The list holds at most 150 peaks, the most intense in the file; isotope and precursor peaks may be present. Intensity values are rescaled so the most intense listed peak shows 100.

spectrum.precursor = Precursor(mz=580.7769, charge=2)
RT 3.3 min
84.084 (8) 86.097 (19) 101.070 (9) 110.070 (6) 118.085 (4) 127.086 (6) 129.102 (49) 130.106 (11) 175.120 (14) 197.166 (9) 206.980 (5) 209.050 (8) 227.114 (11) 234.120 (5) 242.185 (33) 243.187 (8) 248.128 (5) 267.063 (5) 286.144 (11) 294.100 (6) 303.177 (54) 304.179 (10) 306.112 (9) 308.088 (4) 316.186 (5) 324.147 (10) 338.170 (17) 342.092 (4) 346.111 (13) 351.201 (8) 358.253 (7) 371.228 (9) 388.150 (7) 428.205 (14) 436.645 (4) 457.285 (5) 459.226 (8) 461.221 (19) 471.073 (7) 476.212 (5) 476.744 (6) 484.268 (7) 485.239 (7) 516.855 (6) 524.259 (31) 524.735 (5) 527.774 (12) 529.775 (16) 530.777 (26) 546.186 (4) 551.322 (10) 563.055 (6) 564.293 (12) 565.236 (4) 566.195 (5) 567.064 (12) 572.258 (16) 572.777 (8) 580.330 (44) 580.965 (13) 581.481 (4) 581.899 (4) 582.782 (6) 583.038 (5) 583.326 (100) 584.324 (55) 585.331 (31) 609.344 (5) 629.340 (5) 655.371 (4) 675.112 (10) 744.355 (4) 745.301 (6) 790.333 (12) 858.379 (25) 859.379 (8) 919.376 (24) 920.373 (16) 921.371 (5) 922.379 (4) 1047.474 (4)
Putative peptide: LKEEQDDQR
Match confidence: 0.99
Mods: none
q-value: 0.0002
From protein: Chaperone protein HtpG (htpG, G4SUC0)
Position in protein: 592-600
Observed mass: 1159.539 Da
Stretches of unproven order: E4-D7
Annotation: [(86.10, "imm L/I"), (101.07, "imm Q"), (175.12, "y1"), (242.19, "b2"), (243.19, "b2 M+1"), (303.18, "y2"), (304.18, "y2 M+1"), (371.23, "b3"), (790.33, "y6"), (858.38, "b7"), (859.38, "b7 M+1"), (919.38, "y7"), (920.37, "y7 M+1"), (921.37, "y7 M+2"), (922.38, "y7 M+3"), (1047.47, "y8")]

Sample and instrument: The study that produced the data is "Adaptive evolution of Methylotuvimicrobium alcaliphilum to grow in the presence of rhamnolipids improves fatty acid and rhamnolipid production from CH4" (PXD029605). Species: Methylotuvimicrobium alcaliphilum 20Z. Recorded for this sample: material: cells; medium: Pi medium with methane. The protease here was trypsin. Tandem mass spectra were obtained on 6550 iFunnel Q-TOF LC/MS.